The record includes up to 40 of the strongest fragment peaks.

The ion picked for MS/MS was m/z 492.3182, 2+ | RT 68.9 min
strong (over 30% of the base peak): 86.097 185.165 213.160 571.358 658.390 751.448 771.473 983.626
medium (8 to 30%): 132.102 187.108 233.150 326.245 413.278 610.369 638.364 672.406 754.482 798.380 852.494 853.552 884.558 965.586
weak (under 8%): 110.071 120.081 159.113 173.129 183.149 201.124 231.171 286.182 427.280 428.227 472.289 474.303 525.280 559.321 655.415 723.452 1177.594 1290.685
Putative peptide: VLLSPLSRV (prob. 0.99)
Modifications: none | Elemental formula: C45H82N12O12 | Cleavages seen: 5 of 8 | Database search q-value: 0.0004 | Source protein: Lipoxygenase homology domain-containing protein 1 (LOXHD1, Q8IVV2) | Neutral mass: 982.622 Da | Order not fixed by the main ion series: L6-V9
Interpreted peaks:
771.473  y7
983.626  parent
658.390  y6
86.097  immonium L/I
571.358  y5
213.160  b2
185.165  a2
413.278  b4
884.558  y8
326.245  b3
286.182  y5(2+)
474.303  y4
201.124  internal LS
173.129  internal LS-28

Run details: Sampled organism(s): Homo sapiens. Sample conditions: run type: fraction series; strain: SK-N-MC expressing HLA-A*02:01; material: cells; health: Ewing sarcoma; treatment: untreated; extract: HLA class I peptides (bb7.2 immunoprecipitation); fraction: 6. Keep in mind that nobody digested this sample with a protease before measuring it. Data acquired on Orbitrap Fusion.